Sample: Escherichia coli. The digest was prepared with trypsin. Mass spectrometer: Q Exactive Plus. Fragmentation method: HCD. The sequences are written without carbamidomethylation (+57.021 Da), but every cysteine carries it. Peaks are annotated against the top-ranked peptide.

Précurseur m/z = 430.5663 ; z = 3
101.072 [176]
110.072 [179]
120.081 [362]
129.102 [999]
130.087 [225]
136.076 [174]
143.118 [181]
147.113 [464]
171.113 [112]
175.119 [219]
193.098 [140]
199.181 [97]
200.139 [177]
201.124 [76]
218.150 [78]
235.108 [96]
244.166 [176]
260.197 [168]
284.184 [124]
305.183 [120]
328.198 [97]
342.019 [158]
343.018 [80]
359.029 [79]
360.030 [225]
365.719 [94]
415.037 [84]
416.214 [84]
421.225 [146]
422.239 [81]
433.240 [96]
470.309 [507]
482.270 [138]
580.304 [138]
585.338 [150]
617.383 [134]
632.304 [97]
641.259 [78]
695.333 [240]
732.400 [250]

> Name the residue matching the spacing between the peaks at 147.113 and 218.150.
The gap equals 71.037 and corresponds to alanine (A), which has a residue mass of 71.037.

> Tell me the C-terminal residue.
The residue is lysine (K).

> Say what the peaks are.
147.113 is y1+ +K, 218.150 is y2+ +A, 305.183 is y3+ +S, 433.240 is y4+ +Q, 580.304 is y5+ +F, 695.333 is y6+ +D, 200.139 is b2+ +AK, 328.198 is b3+ +Q, 482.270 is b5+ +PG, 129.102 is y1-H2O+, 130.087 is y1-NH3+, 201.124 is y2-NH3+, 416.214 is y4-NH3+, 101.072 is immonium Q, 120.081 is immonium F

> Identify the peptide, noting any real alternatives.
* AKQPGLDFQSAK, probability 99%

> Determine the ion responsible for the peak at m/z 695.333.
The ion observed at m/z 695.333 is y6+. It represents the last 6 residues (DFQSAK), charge 1+.